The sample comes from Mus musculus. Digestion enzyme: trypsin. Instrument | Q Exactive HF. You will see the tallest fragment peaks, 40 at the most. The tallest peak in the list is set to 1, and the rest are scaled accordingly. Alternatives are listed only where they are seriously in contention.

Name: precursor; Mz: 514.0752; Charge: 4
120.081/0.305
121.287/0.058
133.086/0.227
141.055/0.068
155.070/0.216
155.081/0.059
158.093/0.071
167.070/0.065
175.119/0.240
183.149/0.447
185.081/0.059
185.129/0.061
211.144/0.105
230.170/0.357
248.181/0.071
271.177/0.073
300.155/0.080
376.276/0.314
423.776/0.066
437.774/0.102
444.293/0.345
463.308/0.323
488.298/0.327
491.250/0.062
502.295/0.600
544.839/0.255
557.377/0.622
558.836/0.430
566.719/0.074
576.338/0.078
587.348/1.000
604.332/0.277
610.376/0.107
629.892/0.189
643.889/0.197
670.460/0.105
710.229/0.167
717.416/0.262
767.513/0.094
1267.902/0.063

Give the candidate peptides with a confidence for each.
[+229.1629]-SK[+229.1629]AEELGLPILGVLR [high]

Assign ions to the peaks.
b7^2 at 587.35 | y5 at 557.38 | b5^2 at 502.30 | int. LP-CO at 183.15 | b6^2 at 558.84 | whole tag at 230.17 | y4 at 444.29 | y1 at 175.12 | b8^2 at 643.89 | y6 at 670.46 | int. LP at 211.14 | b4^2 at 437.77 | y7 at 767.51 | int. ELG at 300.16 | y2-NH3 at 271.18 | y1-NH3 at 158.09

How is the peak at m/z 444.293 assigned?
m/z 444.293 is assigned as y4, that is, the last 4 residues (GVLR), charge 1+.

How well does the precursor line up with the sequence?
Calculation gives m/z 514.0751, hence an error of +0.2 ppm.

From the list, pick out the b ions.
b4, b5, b6, b7 and b8.

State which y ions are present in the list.
y1, y4, y5, y6 and y7.